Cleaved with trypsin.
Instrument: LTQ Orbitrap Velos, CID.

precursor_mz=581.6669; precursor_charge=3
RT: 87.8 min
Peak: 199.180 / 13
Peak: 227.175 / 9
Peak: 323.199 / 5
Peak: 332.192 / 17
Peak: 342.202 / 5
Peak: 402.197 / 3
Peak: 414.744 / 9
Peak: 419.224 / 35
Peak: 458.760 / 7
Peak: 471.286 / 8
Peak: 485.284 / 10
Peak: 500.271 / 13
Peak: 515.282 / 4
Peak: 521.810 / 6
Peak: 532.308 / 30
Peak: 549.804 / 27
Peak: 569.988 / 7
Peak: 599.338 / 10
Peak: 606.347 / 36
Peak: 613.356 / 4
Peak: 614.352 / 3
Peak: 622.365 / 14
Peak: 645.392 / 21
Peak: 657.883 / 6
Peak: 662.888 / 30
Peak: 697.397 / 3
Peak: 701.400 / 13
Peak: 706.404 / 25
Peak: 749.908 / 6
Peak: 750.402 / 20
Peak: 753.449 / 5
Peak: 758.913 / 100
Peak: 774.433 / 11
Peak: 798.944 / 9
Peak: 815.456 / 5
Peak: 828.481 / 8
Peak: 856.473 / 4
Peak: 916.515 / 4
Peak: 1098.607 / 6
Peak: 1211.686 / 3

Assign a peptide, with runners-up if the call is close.
- LLDSAVKELELISGQK (0.99)

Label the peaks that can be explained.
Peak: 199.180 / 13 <a2>
Peak: 227.175 / 9 <b2>
Peak: 323.199 / 5 <y6++>
Peak: 332.192 / 17 <y3>
Peak: 342.202 / 5 <b3>
Peak: 402.197 / 3 <y4-NH3>
Peak: 414.744 / 9 <n/a>
Peak: 419.224 / 35 <y4>
Peak: 458.760 / 7 <n/a>
Peak: 471.286 / 8 <n/a>
Peak: 485.284 / 10 <b9++>
Peak: 500.271 / 13 <b5>
Peak: 515.282 / 4 <y5-NH3>
Peak: 521.810 / 6 <n/a>
Peak: 532.308 / 30 <y5>
Peak: 549.804 / 27 <b10++>
Peak: 569.988 / 7 <n/a>
Peak: 599.338 / 10 <b6>
Peak: 606.347 / 36 <b11++>
Peak: 613.356 / 4 <y11-H2O++>
Peak: 614.352 / 3 <n/a>
Peak: 622.365 / 14 <y11++>
Peak: 645.392 / 21 <y6>
Peak: 657.883 / 6 <y12++>
Peak: 662.888 / 30 <b12++>
Peak: 697.397 / 3 <b13-H2O++>
Peak: 701.400 / 13 <y13++>
Peak: 706.404 / 25 <b13++>
Peak: 749.908 / 6 <y14-H2O++>
Peak: 750.402 / 20 <y14-NH3++>
Peak: 753.449 / 5 <n/a>
Peak: 758.913 / 100 <y14++>
Peak: 774.433 / 11 <y7>
Peak: 798.944 / 9 <b15++>
Peak: 815.456 / 5 <y15++>
Peak: 828.481 / 8 <a8>
Peak: 856.473 / 4 <b8>
Peak: 916.515 / 4 <n/a>
Peak: 1098.607 / 6 <b10>
Peak: 1211.686 / 3 <b11>

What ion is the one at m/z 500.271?
m/z 500.271: b5, the first 5 residues (LLDSA), charge 1+.